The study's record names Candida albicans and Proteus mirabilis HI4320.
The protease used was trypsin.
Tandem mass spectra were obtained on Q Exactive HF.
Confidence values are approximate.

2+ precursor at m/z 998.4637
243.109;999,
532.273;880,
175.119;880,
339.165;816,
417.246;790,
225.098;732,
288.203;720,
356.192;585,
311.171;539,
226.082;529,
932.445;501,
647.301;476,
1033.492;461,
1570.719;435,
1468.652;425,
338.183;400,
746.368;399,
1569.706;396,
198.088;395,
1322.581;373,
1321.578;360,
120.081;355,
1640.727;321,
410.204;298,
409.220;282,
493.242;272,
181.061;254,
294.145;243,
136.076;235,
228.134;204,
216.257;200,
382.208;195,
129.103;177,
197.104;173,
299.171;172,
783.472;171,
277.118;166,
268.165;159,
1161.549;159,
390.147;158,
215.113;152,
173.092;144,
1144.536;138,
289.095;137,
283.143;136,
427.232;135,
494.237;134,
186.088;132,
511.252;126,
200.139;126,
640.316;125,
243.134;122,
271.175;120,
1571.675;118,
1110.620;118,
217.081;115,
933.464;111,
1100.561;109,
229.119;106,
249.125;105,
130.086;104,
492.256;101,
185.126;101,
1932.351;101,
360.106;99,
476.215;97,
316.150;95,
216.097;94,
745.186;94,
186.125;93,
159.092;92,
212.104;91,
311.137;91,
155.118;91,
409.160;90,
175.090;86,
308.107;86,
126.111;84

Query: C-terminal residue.
Arginine, written R.

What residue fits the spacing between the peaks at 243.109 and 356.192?
Observed 113.083, residue mass 113.084, matched to leucine or isoleucine (L/I).

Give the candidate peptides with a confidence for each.
QNLATFC[Carbamidomethyl]QTWVDDEIR 99%

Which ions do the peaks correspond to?
Imm-F: 120.081
Imm-W: 159.092
internal-AT: 173.092
y1: 175.119
internal-NL-CO: 200.139
a2: 215.113
b2-H2O: 225.098
b2-NH3: 226.082
internal-NL: 228.134
b2: 243.109
internal-EI: 243.134
internal-TF: 249.125
y2-NH3: 271.175
y2: 288.203
internal-C[Carbamidomethyl]Q: 289.095
internal-NLA: 299.171
internal-FC[Carbamidomethyl]: 308.107
b3-H2O: 338.183
b3-NH3: 339.165
b3: 356.192
internal-DDE: 360.106
internal-C[Carbamidomethyl]QT: 390.147
b4-H2O: 409.220
b4-NH3: 410.204
y3: 417.246
b4: 427.232
b5-NH3: 511.252
y4: 532.273
y5: 647.301
y6: 746.368
y7: 932.445
y8: 1033.492
y9-NH3: 1144.536
y9: 1161.549
y10: 1321.578
y10 isotope: 1322.581
y11: 1468.652
y12: 1569.706
y12 isotope: 1570.719
y13: 1640.727

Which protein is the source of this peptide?
Glutamate decarboxylase (gadB, B4EWN7, Proteus mirabilis), residues 55 to 70.